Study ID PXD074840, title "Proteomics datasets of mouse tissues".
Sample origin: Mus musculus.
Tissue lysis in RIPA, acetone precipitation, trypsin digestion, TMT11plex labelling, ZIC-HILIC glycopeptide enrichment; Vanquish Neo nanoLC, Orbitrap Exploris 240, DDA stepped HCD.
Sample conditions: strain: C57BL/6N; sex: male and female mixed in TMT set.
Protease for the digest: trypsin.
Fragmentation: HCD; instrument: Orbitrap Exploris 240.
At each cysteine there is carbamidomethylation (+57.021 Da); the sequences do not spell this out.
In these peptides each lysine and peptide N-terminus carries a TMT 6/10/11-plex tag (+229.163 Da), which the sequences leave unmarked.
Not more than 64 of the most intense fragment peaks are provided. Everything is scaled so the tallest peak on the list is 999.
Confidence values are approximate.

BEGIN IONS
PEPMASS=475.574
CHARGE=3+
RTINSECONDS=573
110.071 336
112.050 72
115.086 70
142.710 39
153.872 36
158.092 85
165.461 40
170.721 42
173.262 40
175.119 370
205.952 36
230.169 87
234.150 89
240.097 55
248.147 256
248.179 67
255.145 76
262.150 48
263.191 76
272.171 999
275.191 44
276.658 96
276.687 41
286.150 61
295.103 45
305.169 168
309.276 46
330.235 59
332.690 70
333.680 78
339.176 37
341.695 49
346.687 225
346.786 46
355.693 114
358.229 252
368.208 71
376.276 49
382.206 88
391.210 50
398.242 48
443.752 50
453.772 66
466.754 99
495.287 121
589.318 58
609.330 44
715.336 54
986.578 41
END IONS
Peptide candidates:
1. GAHGGTAEQDPR 99%
Calculated mass: 1423.7007 Da
Matched intensity: 67%
Bonds covered: 8 of 11
From protein: Band 4.1-like protein 2 (Epb41l2, O70318)
Protein positions: 811-822
Observed mass: 1423.700 Da
Residues whose order the peaks leave open: G1-A2, E8-D10
Identified fragments:
imm. H 110.07
y1-NH3 158.09
y1 175.12
intact tag 230.17
b3(2+) 248.15
y2-NH3 255.15
y2 272.17
b4(2+) 276.66
b5(2+) 305.17
a2 330.24
b6-H2O(2+) 346.69
b6(2+) 355.69
b2 358.23
b7-H2O(2+) 382.21
b7(2+) 391.21
b3 495.29
b5 609.33
y6 715.34